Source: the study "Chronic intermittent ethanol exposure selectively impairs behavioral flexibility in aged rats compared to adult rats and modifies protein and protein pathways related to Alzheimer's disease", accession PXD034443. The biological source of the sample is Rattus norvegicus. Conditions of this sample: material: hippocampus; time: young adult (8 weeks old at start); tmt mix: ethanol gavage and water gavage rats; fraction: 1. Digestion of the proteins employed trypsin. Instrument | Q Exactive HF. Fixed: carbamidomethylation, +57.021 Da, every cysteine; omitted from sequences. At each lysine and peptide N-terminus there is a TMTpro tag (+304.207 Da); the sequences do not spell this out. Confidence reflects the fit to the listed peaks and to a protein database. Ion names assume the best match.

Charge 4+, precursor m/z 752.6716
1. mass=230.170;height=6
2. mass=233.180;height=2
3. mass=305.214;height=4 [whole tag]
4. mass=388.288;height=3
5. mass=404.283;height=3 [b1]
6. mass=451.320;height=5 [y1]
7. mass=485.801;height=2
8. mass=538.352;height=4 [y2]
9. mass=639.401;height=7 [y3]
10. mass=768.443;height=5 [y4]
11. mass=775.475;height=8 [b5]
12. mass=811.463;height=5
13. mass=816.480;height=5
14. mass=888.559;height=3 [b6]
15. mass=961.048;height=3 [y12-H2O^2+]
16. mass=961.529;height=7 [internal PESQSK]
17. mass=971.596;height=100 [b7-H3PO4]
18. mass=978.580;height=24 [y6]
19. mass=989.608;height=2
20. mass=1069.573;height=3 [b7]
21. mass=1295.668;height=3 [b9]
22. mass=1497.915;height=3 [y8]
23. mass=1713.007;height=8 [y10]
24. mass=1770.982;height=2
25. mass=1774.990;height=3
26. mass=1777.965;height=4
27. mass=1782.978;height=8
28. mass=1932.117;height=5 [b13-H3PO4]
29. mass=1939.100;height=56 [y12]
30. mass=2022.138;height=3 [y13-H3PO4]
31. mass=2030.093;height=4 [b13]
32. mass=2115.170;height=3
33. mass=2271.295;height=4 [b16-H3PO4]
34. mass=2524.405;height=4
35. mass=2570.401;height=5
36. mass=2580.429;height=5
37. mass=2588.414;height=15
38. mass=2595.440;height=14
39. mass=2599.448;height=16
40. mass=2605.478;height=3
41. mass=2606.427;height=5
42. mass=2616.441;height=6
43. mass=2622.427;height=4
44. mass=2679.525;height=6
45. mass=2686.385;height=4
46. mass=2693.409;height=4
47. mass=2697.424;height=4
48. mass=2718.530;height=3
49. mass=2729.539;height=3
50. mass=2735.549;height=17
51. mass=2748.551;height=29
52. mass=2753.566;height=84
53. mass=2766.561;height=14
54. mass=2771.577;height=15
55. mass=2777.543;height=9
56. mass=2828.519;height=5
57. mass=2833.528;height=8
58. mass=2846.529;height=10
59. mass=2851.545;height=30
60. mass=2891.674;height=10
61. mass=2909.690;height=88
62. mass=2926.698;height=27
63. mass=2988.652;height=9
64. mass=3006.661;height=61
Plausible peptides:
1. VSAGRLT(+79.97)PESQSKPLETSK (confidence 0.95)
Calculated mass: 3006.6573 Da
Cleavages seen: 11 of 18
Source protein: Synaptojanin-1 (Synj1, Q62910)
Order taken from the database: S2-R5, P8-E9, S10-Q11, S12-K13, P14-L15